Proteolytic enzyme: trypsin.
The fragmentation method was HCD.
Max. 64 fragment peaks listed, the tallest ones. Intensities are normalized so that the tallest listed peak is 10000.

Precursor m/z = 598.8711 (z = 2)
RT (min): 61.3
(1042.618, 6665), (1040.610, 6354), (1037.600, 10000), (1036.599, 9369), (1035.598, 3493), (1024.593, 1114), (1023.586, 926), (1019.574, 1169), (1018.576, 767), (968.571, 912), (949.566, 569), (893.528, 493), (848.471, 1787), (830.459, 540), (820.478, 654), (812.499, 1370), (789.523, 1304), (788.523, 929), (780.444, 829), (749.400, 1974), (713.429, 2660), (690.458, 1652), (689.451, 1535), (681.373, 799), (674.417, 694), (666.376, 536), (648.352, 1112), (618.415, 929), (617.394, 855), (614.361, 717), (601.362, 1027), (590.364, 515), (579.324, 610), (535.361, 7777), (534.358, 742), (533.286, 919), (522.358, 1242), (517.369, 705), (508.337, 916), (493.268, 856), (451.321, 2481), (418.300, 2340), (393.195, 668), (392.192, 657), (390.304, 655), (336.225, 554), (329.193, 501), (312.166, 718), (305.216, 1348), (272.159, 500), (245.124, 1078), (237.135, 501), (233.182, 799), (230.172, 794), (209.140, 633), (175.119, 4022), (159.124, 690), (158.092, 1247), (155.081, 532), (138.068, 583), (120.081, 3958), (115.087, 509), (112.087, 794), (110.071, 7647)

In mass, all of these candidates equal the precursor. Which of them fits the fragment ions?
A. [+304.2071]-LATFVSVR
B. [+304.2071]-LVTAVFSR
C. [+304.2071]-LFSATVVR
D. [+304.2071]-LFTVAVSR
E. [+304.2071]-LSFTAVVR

It is B, [+304.2071]-LVTAVFSR. Matched ions (b and y): 2 for A, 7 for B, 2 for C, 2 for D and 2 for E.

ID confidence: 0.99
Identified fragments: Imm-R-NH3 at 112.09 | Imm-F at 120.08 | y1-NH3+ at 158.09 | y1+ at 175.12 | y2-NH3+ at 245.12 | whole tag at 305.22 | a1+ at 390.30 | y3-NH3+ at 392.19 | b1+ at 418.30 | b2+ at 517.37 | y5+ at 579.32 | p-NH3++ at 590.36 | b3+ at 618.42 | b4+ at 689.45 | b5+ at 788.52